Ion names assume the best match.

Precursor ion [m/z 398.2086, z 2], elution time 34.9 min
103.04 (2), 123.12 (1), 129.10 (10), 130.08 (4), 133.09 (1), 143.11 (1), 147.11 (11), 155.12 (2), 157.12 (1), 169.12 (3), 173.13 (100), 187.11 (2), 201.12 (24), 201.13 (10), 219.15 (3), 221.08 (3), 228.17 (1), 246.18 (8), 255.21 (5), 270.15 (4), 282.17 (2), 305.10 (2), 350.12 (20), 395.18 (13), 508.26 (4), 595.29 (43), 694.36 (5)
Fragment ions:
y1-H2O 129.10
y1 147.11
a2 173.13
internal VS 187.11
b2 201.12
y2-H2O 228.17
y2 246.18
b3-H2O 270.15
internal SLC(mmts) 350.12
y3 395.18
y4 508.26
y5 595.29
y6 694.36
Proposed peptide: TVSLC(mmts)VK
Est. probability: 0.99
Calculated monoisotopic mass: 794.4030 Da | Intensity explained: 86% | Backbone bonds with an ion: 6 of 6 | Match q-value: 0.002 | Precursor neutral mass: 794.403 Da | Stretches of unproven order: none

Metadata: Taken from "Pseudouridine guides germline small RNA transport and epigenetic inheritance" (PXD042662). Species: Arabidopsis thaliana. Digestion of the proteins employed trypsin. Acquisition was done on Orbitrap Exploris 480.